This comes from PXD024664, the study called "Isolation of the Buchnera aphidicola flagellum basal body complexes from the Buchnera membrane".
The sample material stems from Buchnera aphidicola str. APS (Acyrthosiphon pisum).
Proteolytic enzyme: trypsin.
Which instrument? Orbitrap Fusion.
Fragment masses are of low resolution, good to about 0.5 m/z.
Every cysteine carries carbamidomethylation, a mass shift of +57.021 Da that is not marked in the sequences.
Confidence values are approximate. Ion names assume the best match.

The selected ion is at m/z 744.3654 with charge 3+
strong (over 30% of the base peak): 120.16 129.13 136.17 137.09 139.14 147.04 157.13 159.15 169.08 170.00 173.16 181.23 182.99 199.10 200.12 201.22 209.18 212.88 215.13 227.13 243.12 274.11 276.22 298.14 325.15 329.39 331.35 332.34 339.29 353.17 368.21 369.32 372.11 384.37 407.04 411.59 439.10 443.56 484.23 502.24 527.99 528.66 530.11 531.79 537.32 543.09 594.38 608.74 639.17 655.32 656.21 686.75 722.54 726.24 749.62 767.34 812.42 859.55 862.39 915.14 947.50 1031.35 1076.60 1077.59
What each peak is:
147.04 y1 +K
276.22 y2 +E
502.24 y4 +LL
947.50 y8
1076.60 y9 +E
543.09 b4
656.21 b5 +L
528.66 b9^2
129.13 y1-18
159.15 W immonium
1077.59 y9+i
Best candidate: WNQNLIESAVESNEDLLEK, 0.90
Formula: C96H151N25O36 | Explained intensity: 19% | Bonds covered: 8 of 18 | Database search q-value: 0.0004 | Measured neutral mass: 2230.074 Da